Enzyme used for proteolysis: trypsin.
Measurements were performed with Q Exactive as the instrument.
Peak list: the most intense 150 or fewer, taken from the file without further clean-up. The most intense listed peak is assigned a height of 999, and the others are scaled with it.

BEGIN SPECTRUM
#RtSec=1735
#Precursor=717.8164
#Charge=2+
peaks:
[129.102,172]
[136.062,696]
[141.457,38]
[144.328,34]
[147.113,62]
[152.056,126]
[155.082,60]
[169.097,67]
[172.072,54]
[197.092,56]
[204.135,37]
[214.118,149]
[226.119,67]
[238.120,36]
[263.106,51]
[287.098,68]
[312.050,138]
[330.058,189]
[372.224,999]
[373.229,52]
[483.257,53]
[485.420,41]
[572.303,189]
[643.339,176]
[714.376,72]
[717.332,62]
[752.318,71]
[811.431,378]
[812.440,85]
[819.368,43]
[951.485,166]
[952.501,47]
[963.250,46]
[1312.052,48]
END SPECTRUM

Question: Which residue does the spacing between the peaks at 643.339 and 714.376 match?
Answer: It works out to 71.037, which fits alanine (A) (residue mass 71.037).

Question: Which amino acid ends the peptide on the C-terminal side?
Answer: It is lysine (K).

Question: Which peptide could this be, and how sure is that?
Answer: VNGDAS(ph)PAAAEPGAK
Estimated probability: 99%

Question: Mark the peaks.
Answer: 147.113 y1, 372.224 y4, 572.303 y6, 643.339 y7, 714.376 y8, 811.431 y9, 214.118 b2, 129.102 y1-H2O, 483.257 y5-H2O, 951.485 y11-H3PO4, 197.092 b2-NH3, 155.082 internal PG, 169.097 internal PA, 172.072 internal NG, 226.119 internal PGA, 287.098 internal NGD, 373.229 y4 iso1, 812.440 y9 iso1

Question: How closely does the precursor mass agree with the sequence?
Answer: The m/z calculates to 717.8167, so the error is -0.4 ppm.

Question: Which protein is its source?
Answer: Myristoylated alanine-rich C-kinase substrate (Marcks, P26645), residues 41 to 55.

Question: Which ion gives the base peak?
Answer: The ion y4 gives the peak at m/z 372.224; it corresponds to the last 4 residues (PGAK), charge 1+.

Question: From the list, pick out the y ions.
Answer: y1, y4, y6, y7, y8 and y9.